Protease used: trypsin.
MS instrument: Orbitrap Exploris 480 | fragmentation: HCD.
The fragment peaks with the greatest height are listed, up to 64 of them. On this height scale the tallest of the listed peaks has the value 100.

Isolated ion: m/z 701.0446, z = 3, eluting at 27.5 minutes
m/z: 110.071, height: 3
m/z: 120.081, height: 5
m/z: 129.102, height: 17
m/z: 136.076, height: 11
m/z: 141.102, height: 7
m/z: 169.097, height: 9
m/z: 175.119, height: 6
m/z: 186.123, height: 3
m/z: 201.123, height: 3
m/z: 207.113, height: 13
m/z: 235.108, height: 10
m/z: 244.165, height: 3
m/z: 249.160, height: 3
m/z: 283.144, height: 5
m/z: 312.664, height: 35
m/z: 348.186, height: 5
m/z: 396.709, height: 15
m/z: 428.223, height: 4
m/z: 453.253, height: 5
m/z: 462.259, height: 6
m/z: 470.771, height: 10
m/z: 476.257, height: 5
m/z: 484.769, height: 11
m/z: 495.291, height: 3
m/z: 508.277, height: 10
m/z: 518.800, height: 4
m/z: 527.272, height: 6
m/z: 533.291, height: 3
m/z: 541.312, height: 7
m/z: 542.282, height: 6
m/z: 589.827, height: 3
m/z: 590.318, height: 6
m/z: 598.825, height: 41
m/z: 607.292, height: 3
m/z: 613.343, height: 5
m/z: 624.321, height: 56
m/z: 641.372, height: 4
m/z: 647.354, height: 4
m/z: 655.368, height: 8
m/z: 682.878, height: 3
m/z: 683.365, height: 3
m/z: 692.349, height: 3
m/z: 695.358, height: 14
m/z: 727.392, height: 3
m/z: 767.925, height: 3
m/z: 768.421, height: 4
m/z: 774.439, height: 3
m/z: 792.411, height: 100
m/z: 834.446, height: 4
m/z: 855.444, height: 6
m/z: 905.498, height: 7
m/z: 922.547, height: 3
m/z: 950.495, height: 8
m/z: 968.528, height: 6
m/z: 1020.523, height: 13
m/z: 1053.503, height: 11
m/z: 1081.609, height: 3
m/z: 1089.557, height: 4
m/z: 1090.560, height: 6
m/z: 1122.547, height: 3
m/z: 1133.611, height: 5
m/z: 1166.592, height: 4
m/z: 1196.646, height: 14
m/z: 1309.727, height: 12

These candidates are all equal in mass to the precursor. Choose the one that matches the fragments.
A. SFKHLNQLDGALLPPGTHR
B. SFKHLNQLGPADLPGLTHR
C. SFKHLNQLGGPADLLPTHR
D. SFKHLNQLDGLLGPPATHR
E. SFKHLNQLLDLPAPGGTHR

The answer is E. Totals of matched b and y ions: 12 for A, 10 for B, 11 for C, 11 for D and 26 for E.

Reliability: strong
Peaks accounted for: 110.071 = H immonium; 120.081 = F immonium; 141.102 = internal-PA-CO; 169.097 = internal-PA; 175.119 = y1; 207.113 = y3 2+; 235.108 = b2; 312.664 = y6 2+; 348.186 = y7 2+; 396.709 = y8 2+; 428.223 = b7 2+; 453.253 = y9 2+; 476.257 = b8-NH3 2+; 484.769 = b8 2+; 527.272 = y5; 541.312 = b9 2+; 589.827 = b10-H2O 2+; 590.318 = b10-NH3 2+; 598.825 = b10 2+; 607.292 = y6-NH3; 613.343 = b5; 624.321 = y6; 655.368 = b11 2+; 695.358 = y7; 727.392 = b6; 792.411 = y8; 855.444 = b7; 905.498 = y9; 968.528 = b8; 1020.523 = y10; 1081.609 = b9; 1133.611 = y11; 1196.646 = b10; 1309.727 = b11
Likely interfering peptide: AYLCGGGASLPYTK [z=2] - 508.277 = y4; 950.495 = y10; 1053.503 = y11; 1166.592 = y12